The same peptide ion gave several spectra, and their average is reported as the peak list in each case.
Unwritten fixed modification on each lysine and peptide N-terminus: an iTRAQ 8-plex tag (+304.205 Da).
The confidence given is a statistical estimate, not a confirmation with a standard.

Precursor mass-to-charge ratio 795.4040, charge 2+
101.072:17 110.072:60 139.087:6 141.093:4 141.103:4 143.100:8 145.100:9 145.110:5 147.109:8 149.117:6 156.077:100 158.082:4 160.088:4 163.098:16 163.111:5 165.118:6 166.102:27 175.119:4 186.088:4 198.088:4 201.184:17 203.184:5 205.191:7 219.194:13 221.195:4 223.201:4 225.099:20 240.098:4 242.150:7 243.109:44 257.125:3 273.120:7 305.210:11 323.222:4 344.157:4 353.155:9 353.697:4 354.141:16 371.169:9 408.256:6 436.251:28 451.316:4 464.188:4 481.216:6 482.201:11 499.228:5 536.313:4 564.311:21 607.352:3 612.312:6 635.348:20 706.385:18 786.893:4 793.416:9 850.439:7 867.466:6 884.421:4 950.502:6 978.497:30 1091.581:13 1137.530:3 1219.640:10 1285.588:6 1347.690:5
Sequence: MQAASGQLQQSH (firm, 99%)
Mods: only the fixed ones | Chemical formula: C58[13C]7H108N21[15N]O22S | Monoisotopic mass: 1588.7934 Da | Matched intensity: 73% | Protein's organism: Escherichia coli | Residues the ladder does not order: none
Interpreted peaks:
| m/z | ion |
|---|---|
| 101.072 | Q immonium |
| 110.072 | H immonium |
| 156.077 | y1 |
| 186.088 | GQ internal |
| 225.099 | y2-H2O |
| 242.150 | QL internal |
| 243.109 | y2 |
| 257.125 | QQ internal |
| 273.120 | SGQ internal |
| 305.210 | intact tag |
| 344.157 | QQS internal |
| 353.155 | y3-H2O |
| 354.141 | y3-NH3 |
| 371.169 | y3 |
| 408.256 | a1 |
| 436.251 | b1 |
| 481.216 | y4-H2O |
| 482.201 | y4-NH3 |
| 499.228 | y4 |
| 536.313 | a2 |
| 564.311 | b2 |
| 607.352 | a3 |
| 612.312 | y5 |
| 635.348 | b3 |
| 706.385 | b4 |
| 786.893 | parent-NH3²⁺ |
| 793.416 | b5 |
| 850.439 | b6 |
| 884.421 | y8 |
| 950.502 | a7 |
| 978.497 | b7 |
| 1091.581 | b8 |
| 1137.530 | y11-NH3 |
| 1219.640 | b9 |
| 1347.690 | b10 |

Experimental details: Sample species: Escherichia coli. MS/MS fragmentation: HCD.